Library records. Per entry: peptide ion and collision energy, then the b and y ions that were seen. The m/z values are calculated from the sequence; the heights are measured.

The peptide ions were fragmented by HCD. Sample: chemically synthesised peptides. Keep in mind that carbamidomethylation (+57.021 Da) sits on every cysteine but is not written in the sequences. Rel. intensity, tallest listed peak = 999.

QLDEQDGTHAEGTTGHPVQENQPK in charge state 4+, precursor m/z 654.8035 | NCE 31
147.1128	80	y1
242.1499	100	b2
244.1656	999	y2
357.1768	30	b3
470.2484	689	y8 2+
486.2671	80	y4
538.7778	60	y9 2+
567.2885	30	y10 2+
577.2799	250	y16 3+
610.9625	70	y17 3+
615.3097	90	y5
617.8124	50	y11 2+
629.9697	430	y18 3+
668.3120	420	y19 3+
696.8469	230	y13 2+
710.9982	200	y20 3+
743.3682	420	y6
748.9966	130	b21 3+
754.0123	140	y21 3+
761.3682	240	y14 2+
792.3547	659	y22 3+
796.8868	360	y15 2+
830.0494	60	y23 3+
842.4366	130	y7
865.4163	140	y16 2+
915.9401	40	y17 2+
937.4192	40	b18 2+
939.4894	849	y8
944.4508	90	y18 2+
1001.9643	70	y19 2+

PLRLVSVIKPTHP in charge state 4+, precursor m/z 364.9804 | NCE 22
116.0706	999	y1
184.1263	20	b3 2+
211.1441	10	b2
226.1186	509	y4 2+
240.6683	50	b4 2+
253.1295	130	y2
290.1661	40	y5 2+
290.2025	160	b5 2+
333.7185	250	b6 2+
346.7081	40	y6 2+
354.1772	120	y3
367.2452	40	b3
368.5815	50	b10 3+
383.2527	310	b7 2+
396.2423	30	y7 2+
402.2640	20	b11 3+
416.2592	100	y11 3+
439.7584	120	y8 2+
447.9503	380	b12 3+
451.2299	849	y4
453.9539	959	y12 3+
480.3293	50	b4
503.8422	10	b9 2+
579.3977	50	b5
602.8925	20	b11 2+
666.4297	230	b6
692.4090	10	y6
765.4981	579	b7
878.5822	100	b8

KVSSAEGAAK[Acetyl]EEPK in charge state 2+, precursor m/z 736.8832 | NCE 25
228.1707	260	b2
244.1656	869	y2
315.2027	120	b3
373.2082	100	y3
473.2718	160	b5
502.2508	50	y4
602.3144	300	b6
623.3015	30	y12 2+
672.3563	120	y5
672.8357	110	y13 2+
730.3730	130	b8
743.3934	190	y6
801.4101	40	b9
814.4305	130	y7
871.4520	549	y8
971.5156	50	b10
1000.4946	360	y9
1071.5317	170	y10
1100.5582	160	b11
1158.5637	190	y11
1229.6008	719	b12
1245.5957	999	y12
1344.6642	330	y13

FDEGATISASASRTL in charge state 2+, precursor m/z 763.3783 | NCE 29
233.1496	20	y2
263.1026	240	b2
389.2507	30	y3
392.1452	80	b3
449.1667	60	b4
476.2827	90	y4
520.2038	70	b5
547.3198	100	y5
621.2515	60	b6
634.3519	260	y6
705.3890	260	y7
734.3356	30	b7
792.4210	999	y8
905.5051	360	y9
1006.5527	450	y10
1077.5898	90	y11
1134.6113	180	y12
1263.6539	60	y13
1378.6809	20	y14

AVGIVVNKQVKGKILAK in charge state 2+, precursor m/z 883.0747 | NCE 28
147.1128	278	y1
228.1343	333	b3
331.2340	222	y3
341.2183	611	b4
440.2867	444	b5
444.3181	166	y4
629.4344	222	y6
663.4350	166	y12 2+
712.9692	389	y13 2+
717.9614	278	b14 2+
757.5294	166	y7
774.5034	611	b15 2+
798.0220	500	y15 2+
810.0220	999	b16 2+
984.6564	278	y9
1226.7943	500	y11
1325.8627	333	y12

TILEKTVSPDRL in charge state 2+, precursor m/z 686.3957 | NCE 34
132.1019	20	y1
215.1390	340	b2
288.2030	190	y2
328.2231	20	b3
457.2657	60	b4
458.2665	150	y8 2+
500.2827	180	y4
522.7878	70	y9 2+
579.3299	100	y10 2+
585.3607	30	b5
587.3148	380	y5
620.8484	70	b11 2+
686.3832	999	y6
785.4767	20	b7
787.4308	809	y7
872.5088	20	b8
915.5258	420	y8
1044.5684	300	y9
1084.5885	10	b10
1157.6525	200	y10